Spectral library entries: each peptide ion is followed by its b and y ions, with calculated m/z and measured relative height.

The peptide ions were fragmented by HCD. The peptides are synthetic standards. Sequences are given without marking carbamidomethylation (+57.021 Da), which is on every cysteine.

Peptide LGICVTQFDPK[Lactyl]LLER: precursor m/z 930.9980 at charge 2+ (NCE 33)
171.113 = 4 b2
175.119 = 12 y1
284.197 = 6 b3
304.162 = 3 y2
417.246 = 7 y3
530.330 = 4 y4
543.296 = 1 b5
730.446 = 2 y5
827.499 = 100 y6
942.525 = 17 y7
1089.594 = 23 y8
1217.652 = 19 y9
1318.700 = 48 y10
1417.769 = 16 y11

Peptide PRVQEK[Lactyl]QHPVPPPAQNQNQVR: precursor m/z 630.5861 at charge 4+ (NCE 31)
175.119 = 17 y1
274.187 = 4 y2
322.677 = 3 y5^2+
402.246 = 3 y3
424.567 = 13 b10^3+
443.728 = 2 y7^2+
456.918 = 8 b11^3+
489.269 = 1 b12^3+
516.289 = 29 y4
538.286 = 5 b8^2+
576.299 = 5 y10^2+
586.812 = 4 b9^2+
624.826 = 4 y11^2+
625.999 = 4 b16^3+
636.346 = 100 b10^2+
637.338 = 21 y16^3+
644.347 = 5 y5
684.873 = 27 b11^2+
733.399 = 7 b12^2+
758.390 = 21 y6
810.447 = 2 b6
817.444 = 15 b14^2+
886.449 = 11 y7
957.486 = 6 y8
1054.539 = 1 y9
1075.564 = 2 b8
1271.686 = 18 b10

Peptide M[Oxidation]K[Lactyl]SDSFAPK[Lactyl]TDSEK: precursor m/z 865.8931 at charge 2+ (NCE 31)
147.113 = 42 y1
276.155 = 72 y2
363.187 = 8 y3
435.191 = 15 b3
438.719 = 3 y7^2+
550.218 = 10 b4
579.262 = 16 y5
637.250 = 3 b5
779.378 = 1 y6
784.318 = 4 b6
855.355 = 10 b7
876.431 = 100 y7
947.468 = 24 y8
952.408 = 3 b8
1094.536 = 10 y9
1181.568 = 10 y10
1253.572 = 1 b10
1296.595 = 12 y11
1383.627 = 33 y12
1583.744 = 1 y13

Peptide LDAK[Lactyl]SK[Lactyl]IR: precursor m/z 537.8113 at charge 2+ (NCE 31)
175.119 = 26 y1
229.118 = 49 b2
250.639 = 1 b4^2+
288.179 = 1 y4^2+
288.203 = 11 y2
300.155 = 7 b3
388.237 = 11 y5^2+
394.213 = 1 b6^2+
423.756 = 14 y6^2+
481.269 = 2 y7^2+
488.319 = 16 y3
500.271 = 3 b4
575.351 = 100 y4
587.304 = 2 b5
775.467 = 31 y5
787.420 = 1 b6
846.504 = 55 y6
900.504 = 1 b7
961.531 = 40 y7

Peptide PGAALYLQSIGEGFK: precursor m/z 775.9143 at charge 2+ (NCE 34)
147.113 = 17 y1
155.081 = 39 b2
226.119 = 90 b3
294.181 = 10 y2
297.156 = 100 b4
351.203 = 22 y3
410.240 = 34 b5
480.245 = 12 y4
537.267 = 47 y5
573.303 = 16 b6
650.351 = 18 y6
686.387 = 6 b7
737.383 = 37 y7
865.441 = 28 y8
978.525 = 49 y9
1141.589 = 66 y10
1254.673 = 32 y11
1325.710 = 14 y12
1396.747 = 8 y13
1453.769 = 13 y14

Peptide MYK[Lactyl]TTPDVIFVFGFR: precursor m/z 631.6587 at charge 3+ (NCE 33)
175.119 = 28 y1
322.187 = 4 y2
379.209 = 25 y3
495.227 = 25 b3
526.277 = 69 y4
596.275 = 8 b4
625.346 = 58 y5
697.323 = 9 b5
772.414 = 100 y6
885.498 = 20 y7
909.402 = 15 b7
1008.471 = 8 b8
1121.555 = 7 b9

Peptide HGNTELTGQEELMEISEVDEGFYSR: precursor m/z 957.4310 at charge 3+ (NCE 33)
175.119 = 21 y1
195.088 = 5 b2
262.151 = 13 y2
377.180 = 6 b7^2+
425.214 = 18 y3
534.241 = 22 b10^2+
539.221 = 15 b5
598.763 = 40 b11^2+
629.304 = 48 y5
652.305 = 38 b6
655.305 = 23 b12^2+
753.353 = 30 b7
758.347 = 48 y6
873.374 = 63 y7
938.433 = 31 b9
972.442 = 48 y8
1067.475 = 13 b10
1101.485 = 39 y9
1188.517 = 100 y10
1196.518 = 67 b11
1301.601 = 26 y11
1309.602 = 44 b12
1430.643 = 21 y12
1440.642 = 10 b13
1569.685 = 25 b14
1682.769 = 8 b15

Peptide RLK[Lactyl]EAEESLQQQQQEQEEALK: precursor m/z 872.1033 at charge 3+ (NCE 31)
147.113 = 96 y1
260.197 = 45 y2
270.192 = 5 b2
331.234 = 29 y3
400.219 = 10 b6^2+
460.277 = 18 y4
464.740 = 7 b7^2+
508.256 = 12 b8^2+
564.798 = 12 b9^2+
589.319 = 39 y5
599.351 = 13 b4
615.802 = 8 y10^2+
670.388 = 6 b5
692.857 = 42 b11^2+
717.378 = 30 y6
756.886 = 18 b12^2+
799.431 = 32 b6
820.916 = 14 b13^2+
846.420 = 45 y7
928.473 = 44 b7
949.466 = 12 b15^2+
974.479 = 42 y8
1008.479 = 2 y17^2+
1013.495 = 6 b16^2+
1015.505 = 100 b8
1102.537 = 34 y9
1128.589 = 77 b9
1230.596 = 29 y10
1256.648 = 34 b10
1358.655 = 8 y11
1384.707 = 23 b11
1486.713 = 3 y12
1512.765 = 20 b12

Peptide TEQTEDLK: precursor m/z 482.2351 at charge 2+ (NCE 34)
147.113 = 69 y1
231.098 = 28 b2
252.637 = 7 y4^2+
260.197 = 7 y2
375.224 = 74 y3
504.266 = 63 y4
605.314 = 100 y5

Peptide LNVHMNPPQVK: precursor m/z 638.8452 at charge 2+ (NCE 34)
147.113 = 49 y1
228.134 = 67 b2
246.181 = 22 y2
327.203 = 10 b3
355.176 = 7 b6^2+
374.240 = 4 y3
403.703 = 6 b7^2+
452.229 = 5 b8^2+
464.262 = 25 b4
471.293 = 23 y4
475.747 = 41 y8^2+
525.282 = 15 y9^2+
568.345 = 100 y5
582.303 = 13 y10^2+
595.302 = 13 b5
682.388 = 36 y6
709.345 = 64 b6
806.398 = 13 b7
813.429 = 46 y7
950.488 = 39 y8
1031.509 = 13 b9
1049.556 = 8 y9

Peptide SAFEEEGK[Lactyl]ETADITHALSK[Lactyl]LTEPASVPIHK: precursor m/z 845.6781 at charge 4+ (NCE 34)
147.113 = 29 y1
159.076 = 19 b2
284.172 = 27 y2
306.145 = 14 b3
424.753 = 17 y8^2+
494.309 = 51 y4
848.499 = 77 y8
977.541 = 25 y9
1151.126 = 15 y21^2+
1180.500 = 100 b10
1366.564 = 27 b12

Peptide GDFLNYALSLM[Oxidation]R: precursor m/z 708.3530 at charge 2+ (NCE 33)
173.056 = 16 b2
175.119 = 100 y1
320.124 = 97 b3
322.154 = 22 y2
433.208 = 11 b4
522.270 = 54 y4
635.354 = 36 y5
706.392 = 68 y6
869.455 = 39 y7
983.498 = 37 y8

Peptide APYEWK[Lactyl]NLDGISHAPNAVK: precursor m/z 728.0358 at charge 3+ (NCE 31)
147.113 = 90 y1
169.097 = 100 b2
216.134 = 4 y4^2+
246.181 = 29 y2
317.218 = 8 y3
332.160 = 29 b3
368.709 = 30 y7^2+
412.225 = 26 y8^2+
424.203 = 6 b6^2+
431.261 = 5 y4
461.203 = 37 b4
468.767 = 6 y9^2+
497.277 = 45 y10^2+
528.314 = 85 y5
537.766 = 6 b8^2+
554.791 = 11 y11^2+
599.351 = 44 y6
611.333 = 14 y12^2+
647.282 = 29 b5
668.354 = 28 y13^2+
723.849 = 6 b12^2+
736.410 = 31 y7
768.412 = 43 y14^2+
792.378 = 2 b13^2+
823.442 = 66 y8
827.897 = 10 b14^2+
847.398 = 23 b6
861.452 = 31 y15^2+
925.973 = 34 y16^2+
933.444 = 9 b16^2+
936.526 = 3 y9
961.441 = 22 b7
968.963 = 3 b17^2+
993.548 = 45 y10
1007.505 = 28 y17^2+
1056.031 = 3 y18^2+
1074.526 = 6 b8
1108.575 = 27 y11
1189.552 = 6 b9
1221.659 = 10 y12
1246.574 = 13 b10
1335.702 = 11 y13
1359.658 = 3 b11
1535.818 = 3 y14
1583.749 = 2 b13
1654.786 = 1 b14
1721.897 = 1 y15